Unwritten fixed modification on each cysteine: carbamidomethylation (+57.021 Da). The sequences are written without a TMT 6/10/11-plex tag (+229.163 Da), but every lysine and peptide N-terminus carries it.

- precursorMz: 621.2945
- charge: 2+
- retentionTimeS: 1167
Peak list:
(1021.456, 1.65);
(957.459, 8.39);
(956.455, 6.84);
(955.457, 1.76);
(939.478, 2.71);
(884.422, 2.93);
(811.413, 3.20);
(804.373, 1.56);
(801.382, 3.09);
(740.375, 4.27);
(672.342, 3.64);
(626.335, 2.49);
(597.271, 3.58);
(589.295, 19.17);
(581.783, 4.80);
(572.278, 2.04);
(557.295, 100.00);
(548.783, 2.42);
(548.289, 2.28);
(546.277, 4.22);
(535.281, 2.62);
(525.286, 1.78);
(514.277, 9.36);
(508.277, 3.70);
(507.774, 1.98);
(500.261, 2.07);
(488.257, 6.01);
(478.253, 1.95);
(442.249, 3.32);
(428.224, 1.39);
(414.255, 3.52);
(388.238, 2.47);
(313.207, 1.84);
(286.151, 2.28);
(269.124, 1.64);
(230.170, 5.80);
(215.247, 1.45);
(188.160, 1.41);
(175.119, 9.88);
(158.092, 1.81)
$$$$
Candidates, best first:
1) M(ox)EM(ox)TNAQR | high, 90%
Precursor error: +0.1 ppm
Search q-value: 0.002
Measured neutral mass: 1240.574 Da
Peak annotations: 158.092 y(1)-NH3+, 175.119 y(1)+, 230.170 intact tag, 286.151 y(2)-NH3+, 442.249 b(2)-CH4SO+, 478.253 a(2)+, 488.257 y(4)+, 572.278 y(5)-NH3+, 589.295 y(5)+, 672.342 y(6)-CH4SO+, 801.382 y(7)-CH4SO+, 804.373 b(5)-CH4SO+

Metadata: Proteins were cut into peptides with trypsin.